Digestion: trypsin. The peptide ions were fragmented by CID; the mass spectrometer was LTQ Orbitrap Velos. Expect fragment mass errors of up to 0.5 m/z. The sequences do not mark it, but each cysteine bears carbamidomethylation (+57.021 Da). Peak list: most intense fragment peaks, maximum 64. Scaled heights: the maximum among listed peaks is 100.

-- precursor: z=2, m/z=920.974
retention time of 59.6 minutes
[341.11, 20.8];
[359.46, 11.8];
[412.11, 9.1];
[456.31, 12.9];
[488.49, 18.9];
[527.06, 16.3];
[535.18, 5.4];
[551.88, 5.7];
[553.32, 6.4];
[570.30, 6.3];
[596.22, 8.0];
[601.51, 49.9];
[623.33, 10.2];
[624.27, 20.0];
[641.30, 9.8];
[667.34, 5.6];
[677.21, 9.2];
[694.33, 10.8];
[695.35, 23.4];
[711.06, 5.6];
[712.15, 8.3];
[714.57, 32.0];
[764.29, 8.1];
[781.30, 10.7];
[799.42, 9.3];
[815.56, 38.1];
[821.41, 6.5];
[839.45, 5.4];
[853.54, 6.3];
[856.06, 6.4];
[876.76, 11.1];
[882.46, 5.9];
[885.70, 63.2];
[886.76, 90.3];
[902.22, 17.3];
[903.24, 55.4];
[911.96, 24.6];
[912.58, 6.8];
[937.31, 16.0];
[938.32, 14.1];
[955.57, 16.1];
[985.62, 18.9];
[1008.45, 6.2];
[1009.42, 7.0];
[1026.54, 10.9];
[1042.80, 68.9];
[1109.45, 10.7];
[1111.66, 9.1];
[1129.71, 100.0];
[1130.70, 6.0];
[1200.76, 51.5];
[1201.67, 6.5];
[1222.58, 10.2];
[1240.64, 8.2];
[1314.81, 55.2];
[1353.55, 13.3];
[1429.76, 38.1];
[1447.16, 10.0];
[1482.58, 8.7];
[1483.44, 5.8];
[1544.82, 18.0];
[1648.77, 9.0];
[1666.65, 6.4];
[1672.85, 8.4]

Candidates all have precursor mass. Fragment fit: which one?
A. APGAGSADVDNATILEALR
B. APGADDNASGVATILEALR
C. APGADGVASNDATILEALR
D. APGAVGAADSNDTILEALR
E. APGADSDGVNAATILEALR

Chosen: B (APGADDNASGVATILEALR). Series b and y, matched ions: 15 for A, 27 for B, 17 for C, 15 for D and 17 for E.

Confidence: firm, 99%
What each peak is: y3 (359.46); b5 (412.11); y4 (488.49); b6 (527.06); y5 (601.51); b7-H2O (623.33); b7-NH3 (624.27); b7 (641.30); b8-H2O (694.33); b8-NH3 (695.35); b8 (712.15); y6 (714.57); b9-H2O (781.30); b9 (799.42); y7 (815.56); b10-NH3 (839.45); y18-H2O(2+) (876.76); y18(2+) (885.70); y8 (886.76); prec-H2O(2+) (911.96); b11 (955.57); y9 (985.62); b12-H2O (1008.45); b12-NH3 (1009.42); b12 (1026.54); y10 (1042.80); b13-H2O (1109.45); y11-H2O (1111.66); y11 (1129.71); y11 isotope (1130.70); y12 (1200.76); y12 isotope (1201.67); b14-H2O (1222.58); b14 (1240.64); y13 (1314.81); b15 (1353.55); y14 (1429.76); b16 (1482.58); b16 isotope (1483.44); y15 (1544.82); b18-H2O (1648.77); b18 (1666.65); y17 (1672.85)